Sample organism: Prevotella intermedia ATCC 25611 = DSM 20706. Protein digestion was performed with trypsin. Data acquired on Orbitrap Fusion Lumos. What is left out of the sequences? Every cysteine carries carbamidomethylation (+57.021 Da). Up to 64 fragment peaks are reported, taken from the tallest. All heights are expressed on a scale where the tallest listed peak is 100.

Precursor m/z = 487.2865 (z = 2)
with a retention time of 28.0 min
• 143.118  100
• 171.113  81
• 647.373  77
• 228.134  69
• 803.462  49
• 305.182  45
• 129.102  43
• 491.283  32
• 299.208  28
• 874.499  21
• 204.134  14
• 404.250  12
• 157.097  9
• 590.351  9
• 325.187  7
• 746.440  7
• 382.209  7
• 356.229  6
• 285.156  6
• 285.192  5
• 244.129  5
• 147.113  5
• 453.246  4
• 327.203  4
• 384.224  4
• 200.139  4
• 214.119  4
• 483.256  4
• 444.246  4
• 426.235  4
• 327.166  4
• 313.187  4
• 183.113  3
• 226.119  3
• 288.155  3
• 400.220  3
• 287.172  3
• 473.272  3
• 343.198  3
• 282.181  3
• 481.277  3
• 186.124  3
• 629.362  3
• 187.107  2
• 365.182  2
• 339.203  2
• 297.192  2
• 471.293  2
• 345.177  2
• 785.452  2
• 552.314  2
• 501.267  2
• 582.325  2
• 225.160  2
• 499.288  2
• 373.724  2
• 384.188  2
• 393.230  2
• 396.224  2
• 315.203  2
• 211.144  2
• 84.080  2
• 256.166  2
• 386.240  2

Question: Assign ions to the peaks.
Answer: 147.113 (y1); 204.134 (y2); 305.182 (y3); 404.250 (y4); 491.283 (y5); 590.351 (y6); 647.373 (y7); 746.440 (y8); 373.724 (y8++); 803.462 (y9); 874.499 (y10); 171.113 (b2); 228.134 (b3); 327.203 (b4); 384.224 (b5); 129.102 (y1-H2O); 186.124 (y2-H2O); 187.107 (y2-NH3); 287.172 (y3-H2O); 288.155 (y3-NH3); 386.240 (y4-H2O); 473.272 (y5-H2O); 629.362 (y7-H2O); 785.452 (y9-H2O); 393.230 (y9-H2O++); 552.314 (b7-H2O); 143.118 (a2); 200.139 (a3); 299.208 (a4); 356.229 (a5); 157.097 (internal GV); 214.119 (internal GVG); 226.119 (internal GVS-H2O); 244.129 (internal GVS); 256.166 (internal VGV); 285.156 (internal AGVG); 313.187 (internal GVGV); 343.198 (internal VGVS); 345.177 (internal SVTG); 84.080 (immonium K-NH3)

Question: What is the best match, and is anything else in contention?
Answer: {"VAGVGVSVTGK": "very strong, 99%"}

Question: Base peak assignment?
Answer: m/z 143.118: a2, the first 2 residues (VA), charge 1+, minus CO.